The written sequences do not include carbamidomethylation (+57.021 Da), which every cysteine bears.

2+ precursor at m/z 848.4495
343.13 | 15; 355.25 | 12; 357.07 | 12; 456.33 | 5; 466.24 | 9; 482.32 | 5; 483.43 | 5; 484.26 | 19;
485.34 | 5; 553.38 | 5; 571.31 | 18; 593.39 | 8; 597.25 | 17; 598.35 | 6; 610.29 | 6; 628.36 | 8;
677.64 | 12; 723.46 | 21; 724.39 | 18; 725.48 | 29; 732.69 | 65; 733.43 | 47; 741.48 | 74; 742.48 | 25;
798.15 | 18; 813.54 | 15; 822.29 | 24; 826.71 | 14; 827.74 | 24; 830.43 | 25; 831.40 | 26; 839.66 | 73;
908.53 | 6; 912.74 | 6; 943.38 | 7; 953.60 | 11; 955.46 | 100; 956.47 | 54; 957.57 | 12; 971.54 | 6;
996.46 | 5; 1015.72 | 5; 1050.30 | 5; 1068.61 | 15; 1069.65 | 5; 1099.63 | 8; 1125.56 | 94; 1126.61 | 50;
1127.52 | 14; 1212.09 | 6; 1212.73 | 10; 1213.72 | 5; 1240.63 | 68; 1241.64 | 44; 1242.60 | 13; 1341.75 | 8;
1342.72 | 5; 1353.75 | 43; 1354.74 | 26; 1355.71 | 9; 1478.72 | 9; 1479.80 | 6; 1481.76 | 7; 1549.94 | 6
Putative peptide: TLQIDGITEQIEHAK (99%)
Modifications: none
Bonds covered: 13 of 14
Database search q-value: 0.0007
Measured neutral mass: 1694.884 Da
Residues the ladder does not order: T8-E9
Fragment matches:
343.13 | 15 b3; 355.25 | 12 y3; 357.07 | 12 ?; 456.33 | 5 b4; 466.24 | 9 y4-H2O; 482.32 | 5 ?; 483.43 | 5 ?; 484.26 | 19 y4;
485.34 | 5 y4 iso1; 553.38 | 5 b5-H2O; 571.31 | 18 b5; 593.39 | 8 ?; 597.25 | 17 y5; 598.35 | 6 y5 iso1; 610.29 | 6 b6-H2O; 628.36 | 8 b6;
677.64 | 12 y12²⁺; 723.46 | 21 b7-H2O; 724.39 | 18 ?; 725.48 | 29 y6; 732.69 | 65 ?; 733.43 | 47 ?; 741.48 | 74 b7 or y13²⁺; 742.48 | 25 ?;
798.15 | 18 y14²⁺; 813.54 | 15 ?; 822.29 | 24 ?; 826.71 | 14 ?; 827.74 | 24 ?; 830.43 | 25 ?; 831.40 | 26 ?; 839.66 | 73 p-H2O²⁺;
908.53 | 6 ?; 912.74 | 6 ?; 943.38 | 7 ?; 953.60 | 11 ?; 955.46 | 100 y8; 956.47 | 54 y8 iso1; 957.57 | 12 ?; 971.54 | 6 b9;
996.46 | 5 ?; 1015.72 | 5 ?; 1050.30 | 5 ?; 1068.61 | 15 y9; 1069.65 | 5 y9 iso1; 1099.63 | 8 b10; 1125.56 | 94 y10; 1126.61 | 50 y10 iso1;
1127.52 | 14 ?; 1212.09 | 6 ?; 1212.73 | 10 b11; 1213.72 | 5 b11 iso1; 1240.63 | 68 y11; 1241.64 | 44 y11 iso1; 1242.60 | 13 ?; 1341.75 | 8 b12;
1342.72 | 5 b12 iso1; 1353.75 | 43 y12; 1354.74 | 26 y12 iso1; 1355.71 | 9 ?; 1478.72 | 9 b13; 1479.80 | 6 b13 iso1; 1481.76 | 7 y13; 1549.94 | 6 b14

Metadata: Sample: Arabidopsis thaliana. Digestion was done with trypsin. The peptides were measured on LTQ Orbitrap Velos. Expect fragment mass errors of up to 0.5 m/z.